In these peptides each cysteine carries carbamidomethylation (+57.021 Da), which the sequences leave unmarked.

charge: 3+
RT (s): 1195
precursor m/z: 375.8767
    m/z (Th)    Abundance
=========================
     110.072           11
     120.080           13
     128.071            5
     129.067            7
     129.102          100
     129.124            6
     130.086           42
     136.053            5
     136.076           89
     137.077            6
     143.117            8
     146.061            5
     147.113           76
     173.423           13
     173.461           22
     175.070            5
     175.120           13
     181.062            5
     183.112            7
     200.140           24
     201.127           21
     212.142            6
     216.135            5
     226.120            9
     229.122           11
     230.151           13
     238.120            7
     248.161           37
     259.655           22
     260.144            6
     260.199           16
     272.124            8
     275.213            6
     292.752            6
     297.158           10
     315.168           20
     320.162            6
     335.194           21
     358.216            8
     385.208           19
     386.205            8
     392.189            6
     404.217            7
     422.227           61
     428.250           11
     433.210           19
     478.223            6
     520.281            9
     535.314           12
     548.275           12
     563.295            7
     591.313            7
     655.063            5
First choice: AKDLYISSTK
Conf.: very strong
Modifications: none
Molecular formula: C50H84N12O17
Precursor mass error: +0.5 ppm
Backbone bonds with an ion: 8 of 9
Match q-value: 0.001
Peak annotations: 129.102 -> y1-18, 130.086 -> y1-17, 136.076 -> immonium Y, 147.113 -> y1, 175.070 -> internal-SS, 183.112 -> b2-17, 200.140 -> b2, 230.151 -> y2-18, 248.161 -> y2, 297.158 -> b3-18, 315.168 -> b3, 335.194 -> y3, 404.217 -> y4-18, 422.227 -> y4, 428.250 -> b4, 520.281 -> internal-KDLY, 535.314 -> y5, 591.313 -> b5

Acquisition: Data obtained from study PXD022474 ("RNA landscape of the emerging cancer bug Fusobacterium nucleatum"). Species of origin: Fusobacterium nucleatum subsp. nucleatum ATCC 23726. The sample: strain: ATCC 23726. Proteolytic enzyme: trypsin. Fragmentation was carried out by HCD, with Orbitrap Fusion as the instrument.